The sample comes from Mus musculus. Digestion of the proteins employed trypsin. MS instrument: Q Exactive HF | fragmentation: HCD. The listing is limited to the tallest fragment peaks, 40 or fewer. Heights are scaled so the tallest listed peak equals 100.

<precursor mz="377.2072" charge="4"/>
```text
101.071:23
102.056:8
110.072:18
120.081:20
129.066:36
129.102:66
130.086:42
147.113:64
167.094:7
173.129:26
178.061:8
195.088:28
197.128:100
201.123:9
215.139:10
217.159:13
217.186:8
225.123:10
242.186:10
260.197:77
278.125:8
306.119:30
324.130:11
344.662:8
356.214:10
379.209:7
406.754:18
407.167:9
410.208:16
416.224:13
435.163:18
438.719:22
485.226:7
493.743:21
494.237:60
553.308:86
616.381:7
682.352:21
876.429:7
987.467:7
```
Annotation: {"147.113": "y1", "260.197": "y2", "406.754": "y7^2", "379.209": "y10^3", "129.102": "y1-18", "130.086": "y1-17", "242.186": "y2-18", "225.123": "b2-18", "410.208": "b4-18", "102.056": "a1", "215.139": "a2", "306.119": "int GHE-18", "324.130": "int GHE", "553.308": "int PRIAD", "101.071": "immonium Q", "110.072": "immonium H"}
Best hit: EIQGHEPRIADLK
ID confidence: 90%
PTMs: none | Monoisotopic mass: 1504.7998 Da | Intensity explained: 51% | Organism: Mus musculus | Observed mass: 1504.800 Da | Order not fixed by the main ion series: E1-Q3, G4-E6, P7-D11